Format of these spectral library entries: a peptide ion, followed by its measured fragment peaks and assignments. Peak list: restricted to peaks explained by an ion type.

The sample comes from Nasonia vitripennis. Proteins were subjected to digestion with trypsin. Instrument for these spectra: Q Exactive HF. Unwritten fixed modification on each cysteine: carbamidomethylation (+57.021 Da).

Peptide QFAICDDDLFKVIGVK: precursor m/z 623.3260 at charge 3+
129.1020	66	y1-H2O+
130.0861	28	y1-NH3+
147.1124	45	y1+
248.1377	23	a2+
303.2022	18	y3+
416.2880	19	y4+
506.1135	16	int CDDD
515.3522	20	y5+
567.3279	12	y10++
617.3215	27	prec-H2O+++
643.4475	19	y6+
695.8583	100	y12-H2O++
704.8595	73	y12++
752.3945	11	y13-H2O++
790.5229	19	y7+
796.9097	10	y14++
797.4125	14	y14++ M+1
947.3420	20	b8-H2O+
1390.7068	14	y12-H2O+
How sure: very high, 98%

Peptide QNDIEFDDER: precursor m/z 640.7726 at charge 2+
101.0710	27	a1+
102.0549	13	immonium E
120.0808	27	immonium F
175.1190	48	y1+
225.0981	14	b2-H2O+
226.0815	25	b2-NH3+
243.1075	11	b2+
304.1609	90	y2+
340.1247	22	b3-H2O+
341.1077	39	b3-NH3+
358.1296	13	b3+
419.1867	20	y3+
454.1932	17	b4-NH3+
534.2154	19	y4+
631.7656	62	prec-H2O++
681.2814	70	y5+
810.3228	100	y6+
923.4117	21	y7+
959.3637	14	b8-H2O+
1038.4316	41	y8+
1152.4738	9	y9+
How sure: very high, 99%

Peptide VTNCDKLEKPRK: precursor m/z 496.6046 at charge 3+
129.1023	68	y1-H2O+
130.0862	8	y1-NH3+
133.0434	23	immonium C(cam)
147.1129	22	y1+
173.1288	35	a2+
201.1234	24	b2+
400.2673	22	y3+
449.7940	7	y7++
463.5815	6	y11+++
463.9171	7	y11+++ M+1
528.3612	16	y4+
587.3253	22	y9++
635.8315	18	y10-NH3++
644.3470	72	y10++
657.3982	8	y5+
686.3598	9	y11-NH3++
694.8690	100	y11++
770.4885	9	y6+
How sure: very high, 99%

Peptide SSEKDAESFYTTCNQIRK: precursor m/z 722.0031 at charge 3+
286.1031	10	b3-H2O+
303.2126	13	y2+
409.7177	9	y6++
510.7617	25	y8++
529.2264	8	b5-H2O+
547.2420	10	b5+
592.2943	13	y9++
658.3963	25	y5+
715.9982	28	prec-H2O+++
773.8660	10	y12++
809.3846	22	y13++
816.3353	26	b8-H2O+
818.4345	59	y6+
834.3436	30	b8+
866.9014	49	y14++
902.4454	10	y7-NH3+
919.4749	66	y7+
930.9426	22	y15++
981.4200	59	b9+
1020.5253	100	y8+
1144.4666	8	b10+
1183.5692	29	y9+
How sure: very high, 99%